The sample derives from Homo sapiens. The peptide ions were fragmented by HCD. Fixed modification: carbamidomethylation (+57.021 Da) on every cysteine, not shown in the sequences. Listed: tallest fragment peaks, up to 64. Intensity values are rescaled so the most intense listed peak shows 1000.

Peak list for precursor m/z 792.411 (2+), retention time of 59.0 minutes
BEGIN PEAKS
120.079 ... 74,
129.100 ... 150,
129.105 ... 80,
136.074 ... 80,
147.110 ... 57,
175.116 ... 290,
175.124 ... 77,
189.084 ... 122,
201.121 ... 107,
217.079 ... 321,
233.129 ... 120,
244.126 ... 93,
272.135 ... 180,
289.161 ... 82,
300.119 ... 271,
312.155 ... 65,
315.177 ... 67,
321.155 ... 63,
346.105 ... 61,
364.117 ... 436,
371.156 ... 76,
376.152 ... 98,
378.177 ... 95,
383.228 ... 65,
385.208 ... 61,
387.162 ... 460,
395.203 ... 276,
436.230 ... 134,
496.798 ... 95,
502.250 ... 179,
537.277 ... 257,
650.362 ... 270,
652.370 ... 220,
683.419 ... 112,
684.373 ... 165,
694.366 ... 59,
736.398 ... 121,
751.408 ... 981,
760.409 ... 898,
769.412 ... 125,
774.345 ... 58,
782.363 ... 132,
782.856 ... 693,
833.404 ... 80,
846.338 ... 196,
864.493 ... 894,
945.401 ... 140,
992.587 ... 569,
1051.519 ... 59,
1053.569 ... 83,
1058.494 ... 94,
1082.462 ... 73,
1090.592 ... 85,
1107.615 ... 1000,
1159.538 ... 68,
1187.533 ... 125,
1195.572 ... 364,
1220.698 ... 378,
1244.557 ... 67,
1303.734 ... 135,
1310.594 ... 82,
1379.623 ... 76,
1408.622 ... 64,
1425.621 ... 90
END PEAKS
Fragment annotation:
175.116  y1 +R
289.161  y2 +N
436.230  y3 +F
537.277  y4 +T
650.362  y5 +L
751.408  y6 +T
864.493  y7 +L
992.587  y8 +K
496.798  y8++
1107.615  y9 +D
1220.698  y10 +I
684.373  y11++ +M(+15.99)
217.079  b2 +SE
364.117  b3 +M(+15.99)
833.404  b7
272.135  y2-NH3
1090.592  y9-NH3
1303.734  y11-CH4SO
652.370  y11-CH4SO++
300.119  b3-CH4SO
346.105  b3-H2O
769.412  b7-CH4SO
189.084  a2
760.409  prec-CH4SO++
376.152  int. M(+15.99)ID
120.079  immonium F
Peptide call: SEM(+15.99)IDKLTLTFNR
P(correct): 99%
From protein: ATP synthase F(1) complex subunit gamma, mitochondrial (ATP5F1C, P36542)
Residues: 265-277
Protein's organism: Homo sapiens
Neutral mass: 1582.807 Da